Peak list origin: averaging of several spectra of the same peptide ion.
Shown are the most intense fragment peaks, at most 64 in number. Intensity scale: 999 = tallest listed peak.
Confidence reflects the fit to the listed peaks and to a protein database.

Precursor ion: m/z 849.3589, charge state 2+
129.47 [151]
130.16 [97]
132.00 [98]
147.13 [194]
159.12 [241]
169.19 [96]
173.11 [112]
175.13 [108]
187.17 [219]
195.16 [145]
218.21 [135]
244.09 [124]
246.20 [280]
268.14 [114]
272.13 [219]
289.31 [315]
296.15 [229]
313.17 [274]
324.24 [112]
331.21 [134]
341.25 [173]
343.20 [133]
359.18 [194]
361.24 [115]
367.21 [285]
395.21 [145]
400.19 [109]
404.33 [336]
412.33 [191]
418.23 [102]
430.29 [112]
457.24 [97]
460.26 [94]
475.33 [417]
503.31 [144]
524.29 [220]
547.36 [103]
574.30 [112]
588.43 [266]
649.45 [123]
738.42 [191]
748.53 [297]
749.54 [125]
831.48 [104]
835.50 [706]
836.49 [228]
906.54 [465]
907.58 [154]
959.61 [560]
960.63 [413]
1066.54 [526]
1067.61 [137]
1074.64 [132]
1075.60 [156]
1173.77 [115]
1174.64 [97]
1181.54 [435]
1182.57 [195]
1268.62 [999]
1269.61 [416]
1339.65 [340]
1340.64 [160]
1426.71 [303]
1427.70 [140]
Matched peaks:
130.16  y1-NH3
147.13  y1
173.11  b2
218.21  y2
272.13  b3
289.31  y3
331.21  a4
341.25  b4-H2O
359.18  b4
404.33  y4
412.33  b5-H2O
418.23  y8++
430.29  b5
457.24  y5-H2O
475.33  y5
588.43  y6
748.53  y7
749.54  y7 iso1
835.50  y8
836.49  y8 iso1
906.54  y9
907.58  y9 iso1
1066.54  y10
1067.61  y10 iso1
1181.54  y11
1182.57  y11 iso1
1268.62  y12
1269.61  y12 iso1
1339.65  y13
1340.64  y13 iso1
1426.71  y14
1427.70  y14 iso1
Top candidate: GDVSASDC(cam)ASC(cam)LADAAK
Reliability: 0.99
Modifications: carbamidomethylation on C8 and carbamidomethylation on C11 | Matched intensity: 61% | Bond coverage: 15 of 16 | Order not fixed by the main ion series: G1-D2

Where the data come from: The analysed material came from Zea mays. For these spectra the fragmentation method was HCD. The fragment scans are low resolution (about ±0.5 m/z).